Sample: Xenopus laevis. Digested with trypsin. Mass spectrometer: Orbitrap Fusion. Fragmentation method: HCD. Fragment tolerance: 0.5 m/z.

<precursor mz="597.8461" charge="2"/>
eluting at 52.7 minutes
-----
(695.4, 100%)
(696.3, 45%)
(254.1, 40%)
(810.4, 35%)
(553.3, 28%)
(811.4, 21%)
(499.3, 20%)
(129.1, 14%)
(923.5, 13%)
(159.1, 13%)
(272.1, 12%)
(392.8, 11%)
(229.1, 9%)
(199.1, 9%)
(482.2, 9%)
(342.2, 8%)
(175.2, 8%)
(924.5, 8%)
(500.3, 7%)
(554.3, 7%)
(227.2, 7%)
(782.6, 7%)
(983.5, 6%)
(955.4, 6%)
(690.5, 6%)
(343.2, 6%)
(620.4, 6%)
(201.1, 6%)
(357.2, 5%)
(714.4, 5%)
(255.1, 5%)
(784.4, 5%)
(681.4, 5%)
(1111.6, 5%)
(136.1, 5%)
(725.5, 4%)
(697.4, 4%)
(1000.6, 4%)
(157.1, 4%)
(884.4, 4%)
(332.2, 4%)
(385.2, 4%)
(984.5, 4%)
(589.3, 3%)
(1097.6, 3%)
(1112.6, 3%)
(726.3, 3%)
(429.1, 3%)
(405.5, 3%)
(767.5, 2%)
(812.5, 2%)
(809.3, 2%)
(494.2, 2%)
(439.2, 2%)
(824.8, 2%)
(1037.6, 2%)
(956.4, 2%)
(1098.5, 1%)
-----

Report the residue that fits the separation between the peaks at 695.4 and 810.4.
That is a gap of 115.0, so it matches aspartate (D) (residue mass 115.0).

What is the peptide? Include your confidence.
ASLIDPVPQVR
P(correct): 0.99

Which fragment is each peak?
- y1-H2O, 157.1
- b2, 159.1
- y1, 175.2
- b3-H2O, 254.1
- b3, 272.1
- a4, 357.2
- b5-H2O or y4-NH3, 482.2
- y4, 499.3
- b5, 500.3
- y10-H2O^2+, 553.3
- y6, 695.4
- y7, 810.4
- y7 isotope, 811.4
- y8, 923.5
- y8 isotope, 924.5

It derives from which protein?
EIF-2-alpha kinase activator GCN1 (gcn1.L, A0A1L8I066), residues 1691 to 1701; number of other genes with the same peptide: 3.

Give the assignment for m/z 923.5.
Ion: y8. m/z: 923.5. Corresponds to the last 8 residues (IDPVPQVR), charge 1+.

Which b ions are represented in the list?
b2, b3 and b5.

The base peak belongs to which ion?
What appears at m/z 695.4 is y6, namely the last 6 residues (PVPQVR), charge 1+.